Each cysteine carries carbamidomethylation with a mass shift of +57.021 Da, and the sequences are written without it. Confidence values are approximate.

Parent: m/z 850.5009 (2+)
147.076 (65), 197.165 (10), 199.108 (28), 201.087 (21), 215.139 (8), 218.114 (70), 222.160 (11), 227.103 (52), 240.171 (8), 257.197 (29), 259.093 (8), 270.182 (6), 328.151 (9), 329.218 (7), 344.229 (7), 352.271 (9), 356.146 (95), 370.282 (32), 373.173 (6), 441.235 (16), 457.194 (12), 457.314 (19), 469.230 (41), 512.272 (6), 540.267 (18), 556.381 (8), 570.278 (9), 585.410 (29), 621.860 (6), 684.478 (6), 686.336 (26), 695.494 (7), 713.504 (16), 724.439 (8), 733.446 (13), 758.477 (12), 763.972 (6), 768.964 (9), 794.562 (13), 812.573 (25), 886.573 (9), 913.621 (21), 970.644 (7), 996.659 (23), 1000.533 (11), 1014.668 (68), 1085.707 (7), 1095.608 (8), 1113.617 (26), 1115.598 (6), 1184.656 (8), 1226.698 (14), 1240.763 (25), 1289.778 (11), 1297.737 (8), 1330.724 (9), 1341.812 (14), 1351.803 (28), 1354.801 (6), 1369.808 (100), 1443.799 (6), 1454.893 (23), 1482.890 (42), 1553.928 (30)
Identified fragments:
y(1) 147.076
y(2) 218.114
y(6) 686.336
y(10) 1115.598
y(12) 1330.724
y(13) 1443.799
b(2) 257.197
b(3) 370.282
b(4) 457.314
b(5) 585.410
b(6) 713.504
b(7) 812.573
b(8) 913.621
b(9) 1014.668
b(11) 1240.763
b(12) 1369.808
b(13) 1482.890
b(14) 1553.928
y(2)-NH3 201.087
b(2)-NH3 240.171
b(3)-H2O 352.271
b(6)-H2O 695.494
b(7)-H2O 794.562
b(9)-H2O 996.659
b(12)-H2O 1351.803
a(12) 1341.812
a(13) 1454.893
internal TP 199.108
internal PE 227.103
internal EE 259.093
internal TPE 328.151
internal KIS 329.218
internal SKK 344.229
internal PEE 356.146
internal TPEE 457.194
internal PEEI 469.230
internal PEEIA 540.267
Matches:
- KKISKKVTTPEEIAQ: very strong
PTMs: none; Chemical formula: C75H134N20O24; Theoretical neutral mass: 1698.9880 Da; Share of listed intensity explained: 80%; Bond coverage: 12 of 14; From protein: Chaperonin homolog Hsp-60, mitochondrial (hsp-60, P50140); Residues: 147-161; Measured neutral mass: 1698.987 Da; Peptide ends: one end was not made by the enzyme

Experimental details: The sample analysed here came from Caenorhabditis elegans. The sample: strain: syp-4::ha(ie29); gfp::cosa-1(meIs8); genotype: HA-tagged SYP-4, GFP-tagged COSA-1; material: meiotic nuclei from germline; time: young adult (48 hours after L1); medium: peptone-enriched nematode growth medium with E. coli OP50; treatment: bait: anti-HA antibody (SYP-4::HA); extract: anti-HA immunoprecipitation, in-gel digestion. The digestion used chymotrypsin.